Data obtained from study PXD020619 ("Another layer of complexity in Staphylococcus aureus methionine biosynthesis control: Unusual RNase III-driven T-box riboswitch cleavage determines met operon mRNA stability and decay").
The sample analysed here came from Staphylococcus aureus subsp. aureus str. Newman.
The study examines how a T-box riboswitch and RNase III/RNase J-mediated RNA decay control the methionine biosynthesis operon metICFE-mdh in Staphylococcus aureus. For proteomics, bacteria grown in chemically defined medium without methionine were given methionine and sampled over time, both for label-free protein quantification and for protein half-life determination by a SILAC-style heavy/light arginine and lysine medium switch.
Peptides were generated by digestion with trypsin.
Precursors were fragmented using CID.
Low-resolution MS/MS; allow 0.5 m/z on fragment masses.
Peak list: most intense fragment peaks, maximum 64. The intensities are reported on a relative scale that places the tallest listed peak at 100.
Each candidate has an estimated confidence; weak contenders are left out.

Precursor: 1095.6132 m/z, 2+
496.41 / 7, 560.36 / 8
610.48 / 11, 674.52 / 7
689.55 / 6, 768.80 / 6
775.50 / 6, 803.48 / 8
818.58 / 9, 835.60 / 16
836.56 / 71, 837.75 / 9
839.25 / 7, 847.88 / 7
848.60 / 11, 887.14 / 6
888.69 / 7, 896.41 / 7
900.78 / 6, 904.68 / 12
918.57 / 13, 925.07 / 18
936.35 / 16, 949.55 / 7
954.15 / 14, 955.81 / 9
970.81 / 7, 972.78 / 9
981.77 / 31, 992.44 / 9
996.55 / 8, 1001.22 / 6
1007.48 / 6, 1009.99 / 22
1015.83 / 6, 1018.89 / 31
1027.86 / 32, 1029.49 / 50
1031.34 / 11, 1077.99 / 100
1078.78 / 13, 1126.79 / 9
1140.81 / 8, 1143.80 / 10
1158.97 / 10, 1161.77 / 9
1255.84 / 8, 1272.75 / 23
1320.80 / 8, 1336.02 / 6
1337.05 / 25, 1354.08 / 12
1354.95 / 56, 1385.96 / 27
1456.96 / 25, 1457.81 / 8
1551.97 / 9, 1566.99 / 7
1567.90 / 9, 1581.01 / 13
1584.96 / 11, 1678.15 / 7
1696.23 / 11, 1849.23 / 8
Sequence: EVLK[Label:13C(6)15N(2)]QQALNEGK[Label:13C(6)15N(2)]PENIVEK[Label:13C(6)15N(2)]
Conf.: almost certain, 99%
Calculated monoisotopic mass: 2189.2118 Da | Explained intensity: 57% | Bonds covered: 16 of 18 | Source protein: Elongation factor Ts (tsf, A6QGF7) | Taxon: Staphylococcus aureus | Precursor neutral mass: 2189.212 Da | Stretches of unproven order: K4-Q5, P13-E14
Annotated peaks: y4 at 496.41, y5 +N at 610.48, y7 +PE at 836.56, y8 +K[Label:13C(6)15N(2)] at 972.78, y9 +G at 1029.49, y10 +E at 1158.97, y11 +N at 1272.75, y12 +L at 1385.96, y13 +A at 1456.96, y14 +Q at 1584.96, y16 +K[Label:13C(6)15N(2)]Q at 1849.23, y16^2+ at 925.07, y17^2+ +L at 981.77, y18^2+ +V at 1031.34, b8 at 918.57, b10 +NE at 1161.77, b12 +GK[Label:13C(6)15N(2)] at 1354.95, b14 +PE at 1581.01, b16^2+ +NI at 904.68, b17^2+ +V at 954.15, b18^2+ +E at 1018.89, y7-H2O at 818.58, y10-H2O at 1140.81, y11-NH3 at 1255.84, y14-H2O at 1566.99, y14-NH3 at 1567.90, b8-H2O at 900.78, b9-NH3 at 1015.83, b10-H2O at 1143.80, b15-NH3 at 1678.15, y7 isotope at 837.75, y13 isotope at 1457.81